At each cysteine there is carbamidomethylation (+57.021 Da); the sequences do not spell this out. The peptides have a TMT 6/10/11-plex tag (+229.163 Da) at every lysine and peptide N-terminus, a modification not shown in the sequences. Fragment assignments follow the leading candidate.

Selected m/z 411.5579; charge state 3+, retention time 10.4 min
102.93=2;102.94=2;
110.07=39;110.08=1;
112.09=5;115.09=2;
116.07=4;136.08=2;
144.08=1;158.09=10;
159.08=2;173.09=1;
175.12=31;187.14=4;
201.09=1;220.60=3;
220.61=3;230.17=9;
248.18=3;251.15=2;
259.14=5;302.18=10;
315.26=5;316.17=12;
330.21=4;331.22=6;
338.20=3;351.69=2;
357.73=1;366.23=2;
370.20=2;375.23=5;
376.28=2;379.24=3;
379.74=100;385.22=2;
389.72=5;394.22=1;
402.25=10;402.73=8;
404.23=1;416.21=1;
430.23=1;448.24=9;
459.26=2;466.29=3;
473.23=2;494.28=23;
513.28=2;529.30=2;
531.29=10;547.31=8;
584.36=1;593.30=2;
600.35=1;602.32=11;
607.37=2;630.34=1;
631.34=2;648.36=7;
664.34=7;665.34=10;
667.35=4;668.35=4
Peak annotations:
y1 175.12
y4 402.25
y5 531.29
y6 602.32
y7++ 370.20
b1 331.22
b2 494.28
b3 631.34
b3++ 316.17
b4++ 351.69
b5++ 416.21
b7++ 473.23
y1-NH3 158.09
y4-NH3 385.22
y5-H2O 513.28
a2 466.29
H immonium 110.07
R-NH3 immonium 112.09
Y immonium 136.08
cleaved tag 230.17
Sequence: TYHAEGGIR (prob. 0.99)
Chemical formula: C51[13C]4H86N15[15N]O16
Calculated mass: 1231.6512 Da
Source protein: DNA gyrase subunit B (gyrB, A0A6P1ZNB8)
Location: 216-224
Organism: Oceanidesulfovibrio marinus
Specificity: one end was not made by the enzyme
Residues whose order the peaks leave open: none

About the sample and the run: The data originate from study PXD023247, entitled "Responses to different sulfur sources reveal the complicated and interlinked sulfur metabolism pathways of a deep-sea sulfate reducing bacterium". Taxonomy: Oceanidesulfovibrio marinus. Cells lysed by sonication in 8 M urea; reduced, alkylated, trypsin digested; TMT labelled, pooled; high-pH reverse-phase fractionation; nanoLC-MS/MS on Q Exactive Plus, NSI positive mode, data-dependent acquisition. Experimental condition: run type: fraction series; strain: CS1; material: cells. Digested with trypsin. Instrument = Q Exactive Plus; fragmentation = HCD.